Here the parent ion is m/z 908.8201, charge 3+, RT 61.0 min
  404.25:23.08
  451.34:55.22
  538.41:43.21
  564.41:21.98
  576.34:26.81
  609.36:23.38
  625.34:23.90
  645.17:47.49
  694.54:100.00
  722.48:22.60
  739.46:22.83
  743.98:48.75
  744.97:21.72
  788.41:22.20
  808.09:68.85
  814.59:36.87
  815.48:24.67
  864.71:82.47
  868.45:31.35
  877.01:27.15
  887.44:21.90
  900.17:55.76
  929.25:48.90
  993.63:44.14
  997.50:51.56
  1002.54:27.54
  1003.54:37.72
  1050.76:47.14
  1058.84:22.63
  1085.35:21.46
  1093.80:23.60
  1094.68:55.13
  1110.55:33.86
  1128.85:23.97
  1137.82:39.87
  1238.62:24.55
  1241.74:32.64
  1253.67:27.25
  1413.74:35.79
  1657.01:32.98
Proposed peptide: [TMTpro]-AHFSGQELNVVQIEENSSK[TMTpro]
Certainty: very strong
Modified residues: a TMTpro tag on the N-terminus and a TMTpro tag on K19 | Mass error: +0.3 ppm | Intensity explained: 61% | Bonds covered: 10 of 18 | Protein match: EH domain-binding protein 1 (EHBP1, Q8NDI1) | Location: 545-563 | Taxon: Homo sapiens | Order not fixed by the main ion series: A1-N9
Fragment annotation:
  404.25:23.08 ?
  451.34:55.22 y1
  538.41:43.21 y2
  564.41:21.98 ?
  576.34:26.81 ?
  609.36:23.38 ?
  625.34:23.90 y3
  645.17:47.49 b9(2+)
  694.54:100.00 b10(2+)
  722.48:22.60 y4-NH3
  739.46:22.83 y4
  743.98:48.75 b11(2+)
  744.97:21.72 ?
  788.41:22.20 ?
  808.09:68.85 b12(2+)
  814.59:36.87 ?
  815.48:24.67 ?
  864.71:82.47 b13(2+)
  868.45:31.35 y5
  877.01:27.15 ?
  887.44:21.90 ?
  900.17:55.76 ?
  929.25:48.90 b14(2+)
  993.63:44.14 b15(2+)
  997.50:51.56 y6
  1002.54:27.54 ?
  1003.54:37.72 ?
  1050.76:47.14 b16(2+)
  1058.84:22.63 ?
  1085.35:21.46 b17-H2O(2+) or b17-NH3(2+)
  1093.80:23.60 b17(2+)
  1094.68:55.13 ?
  1110.55:33.86 y7
  1128.85:23.97 b18-H2O(2+)
  1137.82:39.87 b18(2+)
  1238.62:24.55 y8
  1241.74:32.64 ?
  1253.67:27.25 ?
  1413.74:35.79 ?
  1657.01:32.98 ?

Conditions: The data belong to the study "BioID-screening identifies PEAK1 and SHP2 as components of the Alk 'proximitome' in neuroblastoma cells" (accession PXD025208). The biological source of the sample is Homo sapiens. Sample conditions: strain: neuroblastoma cell line expressing inducible ALK-BirA*; material: cells; extract: streptavidin pull-down of biotinylated proteins. The protein sample was treated with trypsin for digestion. Mass spectrometer: Orbitrap Fusion Lumos. Fragmentation method: CID. Fragment m/z values are accurate only to about 0.5.